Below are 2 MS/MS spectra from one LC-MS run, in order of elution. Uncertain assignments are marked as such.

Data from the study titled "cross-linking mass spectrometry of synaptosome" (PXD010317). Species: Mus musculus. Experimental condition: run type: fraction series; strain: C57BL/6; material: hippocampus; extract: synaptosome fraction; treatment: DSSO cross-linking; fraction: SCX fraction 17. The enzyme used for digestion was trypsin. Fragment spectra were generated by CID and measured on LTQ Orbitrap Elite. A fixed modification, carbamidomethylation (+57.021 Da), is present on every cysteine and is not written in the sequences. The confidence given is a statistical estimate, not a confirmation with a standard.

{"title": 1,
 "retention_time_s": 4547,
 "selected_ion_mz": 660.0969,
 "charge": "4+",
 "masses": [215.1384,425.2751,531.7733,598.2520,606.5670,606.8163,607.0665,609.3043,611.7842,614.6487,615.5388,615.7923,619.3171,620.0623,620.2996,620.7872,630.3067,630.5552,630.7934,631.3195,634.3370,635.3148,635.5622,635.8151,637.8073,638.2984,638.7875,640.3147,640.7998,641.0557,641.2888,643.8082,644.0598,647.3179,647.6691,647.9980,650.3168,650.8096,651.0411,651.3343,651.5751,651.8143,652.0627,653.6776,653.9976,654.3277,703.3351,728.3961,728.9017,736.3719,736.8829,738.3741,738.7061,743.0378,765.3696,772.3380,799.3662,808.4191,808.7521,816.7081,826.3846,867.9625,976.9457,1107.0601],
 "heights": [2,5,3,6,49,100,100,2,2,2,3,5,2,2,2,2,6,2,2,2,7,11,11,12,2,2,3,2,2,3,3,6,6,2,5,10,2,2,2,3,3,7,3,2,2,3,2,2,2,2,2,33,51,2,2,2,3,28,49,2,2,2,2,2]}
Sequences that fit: not identified

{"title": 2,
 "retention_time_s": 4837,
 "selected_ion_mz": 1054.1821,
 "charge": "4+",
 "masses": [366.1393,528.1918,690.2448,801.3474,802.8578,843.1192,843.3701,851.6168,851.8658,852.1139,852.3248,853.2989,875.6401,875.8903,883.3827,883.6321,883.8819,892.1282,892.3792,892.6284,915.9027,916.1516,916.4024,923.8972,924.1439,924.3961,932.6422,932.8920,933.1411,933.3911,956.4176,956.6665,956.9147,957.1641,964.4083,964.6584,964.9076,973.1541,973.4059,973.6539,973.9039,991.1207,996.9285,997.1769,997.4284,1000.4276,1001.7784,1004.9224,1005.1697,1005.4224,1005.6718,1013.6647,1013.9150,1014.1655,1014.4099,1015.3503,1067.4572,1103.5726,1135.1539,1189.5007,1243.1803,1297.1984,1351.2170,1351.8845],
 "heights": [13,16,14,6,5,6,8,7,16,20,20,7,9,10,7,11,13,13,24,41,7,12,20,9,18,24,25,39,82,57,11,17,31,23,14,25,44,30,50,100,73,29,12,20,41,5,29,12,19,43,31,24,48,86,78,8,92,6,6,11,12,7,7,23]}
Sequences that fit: unassigned